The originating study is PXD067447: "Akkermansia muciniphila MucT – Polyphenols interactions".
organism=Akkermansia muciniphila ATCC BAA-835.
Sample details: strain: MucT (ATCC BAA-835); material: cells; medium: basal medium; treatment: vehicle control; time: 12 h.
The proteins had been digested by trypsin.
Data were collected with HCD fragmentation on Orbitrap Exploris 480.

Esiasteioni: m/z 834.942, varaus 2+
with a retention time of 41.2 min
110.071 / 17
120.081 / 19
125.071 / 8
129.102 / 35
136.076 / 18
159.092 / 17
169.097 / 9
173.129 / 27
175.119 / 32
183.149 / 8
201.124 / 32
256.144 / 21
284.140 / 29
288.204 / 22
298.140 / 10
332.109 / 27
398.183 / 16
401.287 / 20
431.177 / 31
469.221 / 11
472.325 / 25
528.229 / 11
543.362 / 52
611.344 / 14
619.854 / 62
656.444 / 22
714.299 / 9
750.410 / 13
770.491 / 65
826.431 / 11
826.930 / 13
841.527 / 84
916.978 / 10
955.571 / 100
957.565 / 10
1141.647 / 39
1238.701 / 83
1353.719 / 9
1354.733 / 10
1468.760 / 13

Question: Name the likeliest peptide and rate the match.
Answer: VTDDPWNANIAAIIR
Confidence in the match: 0.99

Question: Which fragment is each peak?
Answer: 159.092 is imm W, 173.129 is a2, 175.119 is y1, 201.124 is b2, 256.144 is internal PW-CO, 284.140 is internal PW, 288.204 is y2, 298.140 is b3-H2O, 332.109 is internal TDD, 398.183 is internal PWN, 401.287 is y3, 431.177 is b4, 469.221 is internal PWNA, 472.325 is y4, 528.229 is b5, 543.362 is y5, 611.344 is y11-NH3 2+, 619.854 is y11 2+, 656.444 is y6, 770.491 is y7, 826.431 is parent-NH3 2+, 826.930 is parent-NH3 2+ isotope, 841.527 is y8, 955.571 is y9, 1141.647 is y10, 1238.701 is y11, 1353.719 is y12, 1354.733 is y12 isotope, 1468.760 is y13